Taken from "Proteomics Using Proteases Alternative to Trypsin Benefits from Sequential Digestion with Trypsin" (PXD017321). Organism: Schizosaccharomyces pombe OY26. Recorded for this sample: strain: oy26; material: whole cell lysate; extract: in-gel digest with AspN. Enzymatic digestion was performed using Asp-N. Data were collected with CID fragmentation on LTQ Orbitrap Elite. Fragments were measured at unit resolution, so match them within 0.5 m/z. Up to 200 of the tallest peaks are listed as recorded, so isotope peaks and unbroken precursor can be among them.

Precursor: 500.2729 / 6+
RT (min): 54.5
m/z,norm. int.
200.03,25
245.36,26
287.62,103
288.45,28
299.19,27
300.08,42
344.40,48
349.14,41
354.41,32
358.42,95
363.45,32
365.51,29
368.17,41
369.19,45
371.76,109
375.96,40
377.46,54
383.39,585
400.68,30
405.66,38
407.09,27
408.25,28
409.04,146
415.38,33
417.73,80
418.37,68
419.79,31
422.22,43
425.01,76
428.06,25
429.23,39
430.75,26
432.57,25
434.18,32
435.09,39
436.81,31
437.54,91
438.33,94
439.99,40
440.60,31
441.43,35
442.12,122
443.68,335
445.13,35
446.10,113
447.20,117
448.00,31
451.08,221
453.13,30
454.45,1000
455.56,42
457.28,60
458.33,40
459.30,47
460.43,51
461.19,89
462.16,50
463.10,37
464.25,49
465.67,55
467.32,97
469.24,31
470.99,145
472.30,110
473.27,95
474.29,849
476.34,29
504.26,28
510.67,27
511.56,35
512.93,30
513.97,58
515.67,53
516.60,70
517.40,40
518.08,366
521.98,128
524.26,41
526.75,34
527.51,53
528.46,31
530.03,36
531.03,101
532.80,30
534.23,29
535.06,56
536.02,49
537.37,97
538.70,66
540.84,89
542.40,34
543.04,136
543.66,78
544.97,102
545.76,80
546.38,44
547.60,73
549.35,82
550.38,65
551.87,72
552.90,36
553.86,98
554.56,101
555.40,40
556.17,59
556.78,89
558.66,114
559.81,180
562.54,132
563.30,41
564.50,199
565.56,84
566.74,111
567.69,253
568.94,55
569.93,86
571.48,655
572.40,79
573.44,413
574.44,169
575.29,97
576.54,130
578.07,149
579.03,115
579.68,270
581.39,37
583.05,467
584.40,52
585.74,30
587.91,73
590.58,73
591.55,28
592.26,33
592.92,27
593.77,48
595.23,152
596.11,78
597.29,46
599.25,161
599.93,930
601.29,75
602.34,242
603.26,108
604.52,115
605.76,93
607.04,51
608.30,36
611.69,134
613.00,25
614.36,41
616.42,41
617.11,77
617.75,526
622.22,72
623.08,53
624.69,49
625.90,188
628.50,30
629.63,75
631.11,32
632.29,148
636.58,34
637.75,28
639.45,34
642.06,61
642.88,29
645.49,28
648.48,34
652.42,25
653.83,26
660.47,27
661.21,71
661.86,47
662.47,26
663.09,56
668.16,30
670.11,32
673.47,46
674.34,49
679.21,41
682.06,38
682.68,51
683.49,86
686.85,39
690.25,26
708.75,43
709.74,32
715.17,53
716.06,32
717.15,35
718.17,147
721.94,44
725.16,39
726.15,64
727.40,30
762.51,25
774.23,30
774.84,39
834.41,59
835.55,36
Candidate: DRC[Carbamidomethyl]GLLLERHAKIATDGQKPFLKKDS
Probability correct: 0.99
Molecular formula: C130H218N40O39S | Calculated mass: 2995.6026 Da | Precursor mass error: -2.9 ppm | Share of listed intensity explained: 9% | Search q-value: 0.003 | Precursor neutral mass: 2995.594 Da | Stretches of unproven order: D1-L5, L7-H10, A11-D16, G17-S26
Annotation:
ion	m/z
y16^3	583.05
b5	602.34
b6^2 +L	358.42
b10^2	625.90
b16^3	617.75
b5 iso1	603.26